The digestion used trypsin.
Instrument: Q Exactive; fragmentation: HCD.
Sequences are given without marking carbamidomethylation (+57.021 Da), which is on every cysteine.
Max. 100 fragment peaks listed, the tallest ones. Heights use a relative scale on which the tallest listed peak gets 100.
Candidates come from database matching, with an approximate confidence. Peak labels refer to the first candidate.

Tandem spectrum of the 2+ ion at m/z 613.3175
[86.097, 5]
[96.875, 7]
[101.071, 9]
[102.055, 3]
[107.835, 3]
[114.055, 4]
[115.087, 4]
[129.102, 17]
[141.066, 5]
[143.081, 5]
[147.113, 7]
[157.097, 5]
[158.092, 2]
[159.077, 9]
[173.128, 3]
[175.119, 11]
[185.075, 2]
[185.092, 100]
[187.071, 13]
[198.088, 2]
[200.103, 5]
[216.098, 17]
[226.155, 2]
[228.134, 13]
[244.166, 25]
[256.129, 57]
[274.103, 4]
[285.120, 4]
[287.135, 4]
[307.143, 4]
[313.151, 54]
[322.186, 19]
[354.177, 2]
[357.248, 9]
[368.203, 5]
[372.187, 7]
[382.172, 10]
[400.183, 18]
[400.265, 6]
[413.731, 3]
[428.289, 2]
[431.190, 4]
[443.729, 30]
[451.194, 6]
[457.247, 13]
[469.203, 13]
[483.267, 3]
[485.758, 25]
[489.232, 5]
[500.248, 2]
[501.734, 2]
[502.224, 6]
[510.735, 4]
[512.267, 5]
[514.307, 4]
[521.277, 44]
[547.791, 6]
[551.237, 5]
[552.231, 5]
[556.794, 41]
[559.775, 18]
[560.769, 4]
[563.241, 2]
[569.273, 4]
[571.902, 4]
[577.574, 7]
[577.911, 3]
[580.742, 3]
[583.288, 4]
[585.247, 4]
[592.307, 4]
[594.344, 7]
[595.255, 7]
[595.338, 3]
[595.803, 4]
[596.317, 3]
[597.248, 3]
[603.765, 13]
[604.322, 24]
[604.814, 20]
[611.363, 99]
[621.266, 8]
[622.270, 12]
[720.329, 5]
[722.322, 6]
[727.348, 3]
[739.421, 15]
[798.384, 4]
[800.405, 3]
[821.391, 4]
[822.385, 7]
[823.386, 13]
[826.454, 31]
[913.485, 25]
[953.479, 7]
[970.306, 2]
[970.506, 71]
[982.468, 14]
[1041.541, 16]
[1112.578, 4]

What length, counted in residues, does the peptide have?
12 residues in total.

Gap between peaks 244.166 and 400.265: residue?
Measured gap 156.099 versus residue mass 156.101: a match to arginine (R).

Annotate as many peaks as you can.
185.092 b2; 611.363 y5; 970.506 y9; 256.129 b3; 313.151 b4; 521.277 y10(2+); 556.794 y11(2+); 826.454 y7; 485.758 y9(2+); 244.166 y2; 913.485 y8; 400.183 b5; 216.098 internal SQ; 129.102 y1-H2O; 1041.541 y10; 739.421 y6; 982.468 b10; 228.134 a3; 469.203 b6-H2O; 457.247 y8(2+); 382.172 b5-H2O; 101.071 imm Q; 953.479 y9-NH3; 372.187 a5; 147.113 y1; 400.265 y3; 547.791 y11-H2O(2+); 368.203 internal PNR; 143.081 internal AA; 157.097 a2; 512.267 y10-H2O(2+); 200.103 internal AAG; 287.135 internal AAGS; 114.055 b1; 115.087 internal AA-CO; 514.307 y4; 1112.578 y11; 413.731 y7(2+); 198.088 internal SQ-H2O; 226.155 y2-H2O

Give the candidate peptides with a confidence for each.
1. [+42.0106]-AAAGSSQPNRPK: confident, 99%

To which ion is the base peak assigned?
What appears at m/z 185.092 is b2, namely the first 2 residues (AA), charge 1+.

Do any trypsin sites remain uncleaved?
There are none.

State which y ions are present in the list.
y1, y2, y3, y4, y5, y6, y7, y8, y9, y10 and y11.

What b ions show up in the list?
b1, b2, b3, b4, b5 and b10.